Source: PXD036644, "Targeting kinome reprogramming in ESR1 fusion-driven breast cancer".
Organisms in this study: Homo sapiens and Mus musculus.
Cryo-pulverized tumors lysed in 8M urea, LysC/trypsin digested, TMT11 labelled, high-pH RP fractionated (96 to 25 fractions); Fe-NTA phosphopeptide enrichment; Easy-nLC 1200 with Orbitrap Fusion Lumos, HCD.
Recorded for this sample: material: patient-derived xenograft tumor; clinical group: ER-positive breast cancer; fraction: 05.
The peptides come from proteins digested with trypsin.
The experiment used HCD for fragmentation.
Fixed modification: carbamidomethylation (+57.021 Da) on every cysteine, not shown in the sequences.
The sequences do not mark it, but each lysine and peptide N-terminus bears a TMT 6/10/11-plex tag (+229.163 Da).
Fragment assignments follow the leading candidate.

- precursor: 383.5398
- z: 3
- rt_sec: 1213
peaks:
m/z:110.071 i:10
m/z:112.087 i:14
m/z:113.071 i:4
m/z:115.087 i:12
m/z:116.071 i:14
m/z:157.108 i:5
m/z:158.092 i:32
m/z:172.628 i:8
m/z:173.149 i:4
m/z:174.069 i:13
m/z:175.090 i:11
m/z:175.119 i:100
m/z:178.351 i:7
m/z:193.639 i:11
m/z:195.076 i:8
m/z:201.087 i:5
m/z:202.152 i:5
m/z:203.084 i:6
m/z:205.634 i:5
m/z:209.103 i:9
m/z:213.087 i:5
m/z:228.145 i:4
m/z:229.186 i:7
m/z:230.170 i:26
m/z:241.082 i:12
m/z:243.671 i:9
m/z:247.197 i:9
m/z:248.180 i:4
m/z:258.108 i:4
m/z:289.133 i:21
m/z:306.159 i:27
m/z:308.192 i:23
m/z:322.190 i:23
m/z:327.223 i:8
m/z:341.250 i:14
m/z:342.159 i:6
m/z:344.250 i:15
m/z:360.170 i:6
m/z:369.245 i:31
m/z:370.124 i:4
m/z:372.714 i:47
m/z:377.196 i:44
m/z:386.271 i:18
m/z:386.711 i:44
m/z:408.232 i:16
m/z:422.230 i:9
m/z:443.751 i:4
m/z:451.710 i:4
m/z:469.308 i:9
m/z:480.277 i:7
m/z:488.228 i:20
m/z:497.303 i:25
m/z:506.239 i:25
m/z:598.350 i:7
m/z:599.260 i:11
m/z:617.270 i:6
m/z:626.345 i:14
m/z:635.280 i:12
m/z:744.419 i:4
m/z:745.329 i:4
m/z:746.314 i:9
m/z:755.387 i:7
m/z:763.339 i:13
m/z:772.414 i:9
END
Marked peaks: y1 +R 175.119 | y2 +M 306.159 | y3 +A 377.196 | y4 +E 506.239 | y5 +E 635.280 | y6 +Q 763.339 | b1 +R 386.271 | b1++ 193.639 | b3++ +QE 322.190 | b4 +E 772.414 | b4++ 386.711 | b5++ +A 422.230 | y1-H2O 157.108 | y1-NH3 158.092 | y2-NH3 289.133 | y3-NH3 360.170 | y4-H2O 488.228 | y5-H2O 617.270 | y6-H2O 745.329 | y6-NH3 746.314 | b2-NH3 497.303 | b3-NH3 626.345 | b4-NH3 755.387 | a4 744.419 | AM-CO internal 175.090 | EA internal 201.087 | AM internal 203.084 | QE internal 258.108 | immonium R-NH3 112.087 | whole tag 230.170
Rank 1: RQEEAMR, probability 99%
Elemental formula: C43[13C]4H82N15[15N]O15S | Precursor error: +0.4 ppm | Explained intensity: 61% | Cleavages seen: 6 of 6 | Order not fixed by the main ion series: none